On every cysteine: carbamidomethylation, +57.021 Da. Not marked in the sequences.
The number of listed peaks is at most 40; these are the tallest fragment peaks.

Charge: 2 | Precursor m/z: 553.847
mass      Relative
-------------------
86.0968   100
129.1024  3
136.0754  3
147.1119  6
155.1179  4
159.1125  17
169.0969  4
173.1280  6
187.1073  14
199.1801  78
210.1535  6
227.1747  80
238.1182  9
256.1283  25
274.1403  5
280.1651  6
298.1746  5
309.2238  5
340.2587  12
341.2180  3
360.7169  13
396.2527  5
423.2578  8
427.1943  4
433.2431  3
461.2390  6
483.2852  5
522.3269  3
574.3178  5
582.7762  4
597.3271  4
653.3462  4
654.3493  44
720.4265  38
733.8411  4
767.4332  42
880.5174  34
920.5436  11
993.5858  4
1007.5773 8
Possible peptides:
  LLIIGNSSVGK(+6.02) - about even, 40%
  ILIIGNSSVGK(+6.02) - about even, 40%
  LLLIGNSSVGK(+6.02) - less likely, 15%
I/L variants: identical fragment masses.
Fragment annotation, taking the likeliest candidate: 86.0968 [imm L/I], 227.1747 [b2], 199.1801 [a2], 654.3493 [y7], 767.4332 [y8], 880.5174 [y9], 256.1283 [SSV-H2O internal], 159.1125 [SV-CO internal], 187.1073 [SV internal], 340.2587 [b3], 210.1535 [y2], 483.2852 [y5], 274.1403 [SSV internal], 309.2238 [y3], 396.2527 [y4], 597.3271 [y6], 169.0969 [SV-H2O internal]

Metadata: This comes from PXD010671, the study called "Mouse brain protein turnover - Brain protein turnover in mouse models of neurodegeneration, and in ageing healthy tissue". Sample organism: Mus musculus. The sample: medium: heavy lysine (13C6-lysine) diet. Proteins were digested with trypsin. Which instrument and fragmentation? Q Exactive and HCD.